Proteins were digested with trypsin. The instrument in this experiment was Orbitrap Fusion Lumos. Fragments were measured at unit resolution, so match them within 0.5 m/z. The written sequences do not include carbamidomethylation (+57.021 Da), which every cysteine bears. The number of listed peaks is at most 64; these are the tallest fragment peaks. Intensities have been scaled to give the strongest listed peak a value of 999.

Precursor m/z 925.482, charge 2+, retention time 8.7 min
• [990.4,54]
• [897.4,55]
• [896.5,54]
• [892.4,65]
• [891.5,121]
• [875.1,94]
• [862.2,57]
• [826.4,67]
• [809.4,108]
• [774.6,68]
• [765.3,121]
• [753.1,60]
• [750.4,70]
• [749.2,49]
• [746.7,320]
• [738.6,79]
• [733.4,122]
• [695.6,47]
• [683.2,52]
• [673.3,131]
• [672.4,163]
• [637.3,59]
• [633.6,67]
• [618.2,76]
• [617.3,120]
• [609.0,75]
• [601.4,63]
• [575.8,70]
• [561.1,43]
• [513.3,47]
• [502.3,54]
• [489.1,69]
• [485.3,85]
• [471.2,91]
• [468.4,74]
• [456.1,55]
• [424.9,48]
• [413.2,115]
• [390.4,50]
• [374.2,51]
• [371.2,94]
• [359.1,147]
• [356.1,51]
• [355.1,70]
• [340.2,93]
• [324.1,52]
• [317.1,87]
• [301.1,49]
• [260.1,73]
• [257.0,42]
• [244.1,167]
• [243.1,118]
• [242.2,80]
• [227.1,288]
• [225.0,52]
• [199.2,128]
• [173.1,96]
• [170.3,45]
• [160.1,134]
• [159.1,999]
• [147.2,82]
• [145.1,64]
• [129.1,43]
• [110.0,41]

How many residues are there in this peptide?
16 residues.

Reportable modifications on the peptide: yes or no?
No modifications to list.

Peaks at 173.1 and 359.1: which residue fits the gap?
The gap comes to 186.0. The residue that fits is tryptophan (W), residue mass 186.1.

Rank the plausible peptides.
TAWPELQQSHAVNQLK - 0.99

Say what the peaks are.
y1 +K (147.2), y2 +L (260.1), y4 +NQ (502.3), y5 +V (601.4), y6 +A (672.4), y8 +SH (896.5), y13²⁺ (746.7), y15²⁺ +AW (875.1), b2 +TA (173.1), b3 +W (359.1), b4 +P (456.1), b7 +ELQ (826.4), y1-H2O (129.1), y2-H2O (242.2), y2-NH3 (243.1), y3-NH3 (371.2), y4-NH3 (485.3), a2 (145.1), b7-NH3 or y7 (809.4), Imm-H (110.0), Imm-W (159.1)

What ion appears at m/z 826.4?
The ion observed at m/z 826.4 is b7. It represents the first 7 residues (TAWPELQ), charge 1+.

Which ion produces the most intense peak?
Assignment for m/z 159.1: Imm-W, i.e. the immonium ion of tryptophan.

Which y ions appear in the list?
y1, y2, y4, y5, y6, y8, y13 and y15.